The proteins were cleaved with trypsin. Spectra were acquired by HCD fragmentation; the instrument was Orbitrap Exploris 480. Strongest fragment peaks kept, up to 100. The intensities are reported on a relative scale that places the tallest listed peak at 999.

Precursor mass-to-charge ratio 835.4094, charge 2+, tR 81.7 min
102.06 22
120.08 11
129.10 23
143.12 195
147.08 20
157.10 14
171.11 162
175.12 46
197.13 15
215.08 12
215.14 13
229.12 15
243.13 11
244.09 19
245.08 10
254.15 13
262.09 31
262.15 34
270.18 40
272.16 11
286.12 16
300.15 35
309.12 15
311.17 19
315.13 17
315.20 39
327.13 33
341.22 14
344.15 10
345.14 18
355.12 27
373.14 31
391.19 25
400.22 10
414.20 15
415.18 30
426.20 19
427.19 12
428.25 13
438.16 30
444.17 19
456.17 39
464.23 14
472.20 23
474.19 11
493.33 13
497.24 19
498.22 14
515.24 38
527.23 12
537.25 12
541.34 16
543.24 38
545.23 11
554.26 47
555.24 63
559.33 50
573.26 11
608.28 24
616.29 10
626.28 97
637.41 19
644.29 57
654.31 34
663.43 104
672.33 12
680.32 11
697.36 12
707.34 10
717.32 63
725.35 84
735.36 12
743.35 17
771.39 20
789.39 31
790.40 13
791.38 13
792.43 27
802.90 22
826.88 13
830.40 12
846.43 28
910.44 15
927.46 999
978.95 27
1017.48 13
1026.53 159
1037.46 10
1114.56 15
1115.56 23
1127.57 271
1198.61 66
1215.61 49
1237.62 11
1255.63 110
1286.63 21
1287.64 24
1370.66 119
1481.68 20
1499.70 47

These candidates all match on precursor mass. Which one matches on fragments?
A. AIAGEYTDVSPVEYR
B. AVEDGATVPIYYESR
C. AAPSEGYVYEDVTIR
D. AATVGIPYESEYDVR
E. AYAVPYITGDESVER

AVEDGATVPIYYESR, listed as B. Ion matches (b and y): 2 for A, 21 for B, 2 for C, 2 for D and 1 for E.

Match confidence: 99%
What each peak is: 102.06 is Imm-E; 143.12 is a2; 171.11 is b2; 175.12 is y1; 197.13 is int(VP); 229.12 is int(VE); 244.09 is int(DGA); 245.08 is int(ED); 262.15 is y2; 272.16 is a3; 300.15 is b3; 344.15 is int(VED); 345.14 is int(DGAT); 373.14 is int(EDGA); 391.19 is y3; 415.18 is b4; 464.23 is y7²⁺; 472.20 is b5; 515.24 is a6; 543.24 is b6; 554.26 is y4; 616.29 is a7; 626.28 is b7-H2O; 644.29 is b7; 717.32 is y5; 725.35 is b8-H2O; 743.35 is b8; 791.38 is y14-NH3²⁺; 830.40 is y6; 910.44 is y7-NH3; 927.46 is y7; 1026.53 is y8; 1127.57 is y9; 1198.61 is y10; 1237.62 is y11-H2O; 1255.63 is y11; 1370.66 is y12; 1481.68 is y13-H2O; 1499.70 is y13
Probably mixed in: GVLLASPANPTGTVTDR (2+), giving 157.10 is b2; 270.18 is b3; 541.34 is b6; 846.43 is y8; 1286.63 is y13